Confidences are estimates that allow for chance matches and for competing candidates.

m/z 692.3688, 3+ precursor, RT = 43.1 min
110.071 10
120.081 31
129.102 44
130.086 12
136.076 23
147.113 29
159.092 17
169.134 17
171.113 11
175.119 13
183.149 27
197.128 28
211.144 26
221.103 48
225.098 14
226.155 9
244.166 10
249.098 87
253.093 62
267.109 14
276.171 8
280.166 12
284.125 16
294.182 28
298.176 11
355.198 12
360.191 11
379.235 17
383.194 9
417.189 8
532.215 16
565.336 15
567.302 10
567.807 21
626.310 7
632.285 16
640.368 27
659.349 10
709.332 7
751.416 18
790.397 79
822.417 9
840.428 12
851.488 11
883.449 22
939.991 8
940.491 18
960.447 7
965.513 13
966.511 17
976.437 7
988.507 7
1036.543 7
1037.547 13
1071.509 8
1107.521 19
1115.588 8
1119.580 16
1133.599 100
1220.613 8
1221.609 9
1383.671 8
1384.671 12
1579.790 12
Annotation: y1 +K (147.113), y8 (960.447), y9 +F (1107.521), y10 +I (1220.613), y11 +Y (1383.671), y13 +PV (1579.790), y13 2+ (790.397), y15 2+ +SV (883.449), y16 2+ +L (939.991), y17 2+ +P (988.507), y17 3+ (659.349), b2 +VP (197.128), y1-H2O (129.102), y1-NH3 (130.086), b4-H2O (379.235), a2 (169.134), internal-PLS-H2O (280.166), internal-PLS (298.176), internal-PVY (360.191), immonium F (120.081), immonium Y (136.076), y10 iso1 (1221.609), y11 iso1 (1384.671)
Likeliest peptide: VPLSVPVYIFDNRNEANK
Chance of being right: 99%
Also possible: n/a
Modified residues: none
Chemical formula: C94H147N25O28
Monoisotopic mass: 2074.0847 Da
Explained intensity: 35%
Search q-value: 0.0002
Precursor neutral mass: 2074.085 Da

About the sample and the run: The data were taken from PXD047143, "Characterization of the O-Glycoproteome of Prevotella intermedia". The sample originates from Prevotella intermedia ATCC 25611 = DSM 20706. The sample: strain: ATCC 25611. Digestion: trypsin. Measured on Orbitrap Fusion Lumos.